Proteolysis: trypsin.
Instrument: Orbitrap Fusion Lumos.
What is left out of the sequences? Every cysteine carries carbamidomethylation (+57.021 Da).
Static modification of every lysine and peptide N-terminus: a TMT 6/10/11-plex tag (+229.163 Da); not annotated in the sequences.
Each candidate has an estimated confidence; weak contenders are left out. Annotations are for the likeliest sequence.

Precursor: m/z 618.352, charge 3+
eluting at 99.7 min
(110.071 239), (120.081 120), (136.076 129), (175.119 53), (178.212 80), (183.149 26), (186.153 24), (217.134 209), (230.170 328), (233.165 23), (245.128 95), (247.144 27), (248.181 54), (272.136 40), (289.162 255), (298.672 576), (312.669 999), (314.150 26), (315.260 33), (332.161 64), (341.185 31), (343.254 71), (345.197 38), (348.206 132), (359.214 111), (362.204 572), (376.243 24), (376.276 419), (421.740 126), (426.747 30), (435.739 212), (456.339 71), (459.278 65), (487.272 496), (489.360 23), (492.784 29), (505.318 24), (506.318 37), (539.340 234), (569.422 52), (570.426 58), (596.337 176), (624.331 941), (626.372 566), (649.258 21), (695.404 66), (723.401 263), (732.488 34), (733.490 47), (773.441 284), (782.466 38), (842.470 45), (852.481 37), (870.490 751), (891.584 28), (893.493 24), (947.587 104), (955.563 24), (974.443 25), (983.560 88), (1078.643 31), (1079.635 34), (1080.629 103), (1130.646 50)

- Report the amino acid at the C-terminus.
  Lysine, K.

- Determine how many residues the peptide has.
  Its length is 11 residues.

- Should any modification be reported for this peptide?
  No, nothing to report.

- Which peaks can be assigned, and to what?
  110.071 [imm. H]; 120.081 [imm. F]; 136.076 [imm. Y]; 217.134 [int PF-CO]; 230.170 [whole tag]; 245.128 [int PF]; 247.144 [int VF]; 312.669 [b3^2+]; 314.150 [int PFS-H2O]; 332.161 [int PFS]; 359.214 [b1]; 362.204 [b4^2+]; 376.276 [y1]; 426.747 [y5-H2O^2+]; 435.739 [b5^2+]; 459.278 [a2]; 487.272 [b2]; 539.340 [y2]; 596.337 [a3]; 624.331 [b3]; 626.372 [y3]; 695.404 [a4]; 723.401 [b4]; 773.441 [y4]; 852.481 [y5-H2O]; 870.490 [y5]; 955.563 [a6]; 983.560 [b6]; 1130.646 [y7]

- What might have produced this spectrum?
  EQHVFLPFSYK
Certainty: near certain, 99%
Next best: -

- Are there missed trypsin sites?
  The peptide contains none.